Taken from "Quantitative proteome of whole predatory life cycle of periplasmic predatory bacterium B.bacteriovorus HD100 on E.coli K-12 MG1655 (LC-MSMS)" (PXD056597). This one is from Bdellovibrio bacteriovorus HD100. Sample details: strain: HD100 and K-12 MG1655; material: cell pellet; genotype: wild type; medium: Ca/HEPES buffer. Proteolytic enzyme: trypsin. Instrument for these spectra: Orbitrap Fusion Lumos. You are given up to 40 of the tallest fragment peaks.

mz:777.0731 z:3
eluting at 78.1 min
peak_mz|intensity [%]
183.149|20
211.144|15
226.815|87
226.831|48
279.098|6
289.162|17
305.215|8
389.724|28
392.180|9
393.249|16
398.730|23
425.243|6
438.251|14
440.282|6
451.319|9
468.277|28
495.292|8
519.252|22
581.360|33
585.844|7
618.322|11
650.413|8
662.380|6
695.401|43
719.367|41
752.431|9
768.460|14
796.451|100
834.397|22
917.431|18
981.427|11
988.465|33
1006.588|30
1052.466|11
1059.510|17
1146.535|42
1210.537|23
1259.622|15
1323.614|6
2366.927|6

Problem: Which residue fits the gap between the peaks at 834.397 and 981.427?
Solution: With a residue mass of 147.035, methionine (M) with oxidation matches the gap of 147.030.

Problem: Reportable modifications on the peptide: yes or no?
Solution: Yes, record a TMTpro tag on the N-terminus and oxidation on M11.

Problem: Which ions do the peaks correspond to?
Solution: {"183.149": "int. PI-CO", "211.144": "int. PI", "289.162": "y2", "305.215": "tag ion", "440.282": "a1", "468.277": "b1", "519.252": "y4", "581.360": "b2", "618.322": "y5", "695.401": "b3", "719.367": "y6", "768.460": "a4", "796.451": "b4", "834.397": "y7", "917.431": "y8-CH4SO", "981.427": "y8", "988.465": "y9-CH4SO", "1006.588": "b6", "1052.466": "y9", "1059.510": "y10-CH4SO", "1146.535": "y11-CH4SO", "1210.537": "y11", "1259.622": "y12-CH4SO", "1323.614": "y12"}

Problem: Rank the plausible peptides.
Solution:
1) (tmtpro)-YLNTPIISAAM(ox)DTVTENR, high, 99%

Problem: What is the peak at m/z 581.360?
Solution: The signal at m/z 581.360 corresponds to b2, namely the first 2 residues (YL), charge 1+.

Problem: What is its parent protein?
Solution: Inosine-5'-monophosphate dehydrogenase (guaB, Q6MLD1), residues 39 to 56.

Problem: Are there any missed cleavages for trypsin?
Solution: No.

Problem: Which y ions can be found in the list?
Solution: y2, y4, y5, y6, y7, y8, y9, y11 and y12.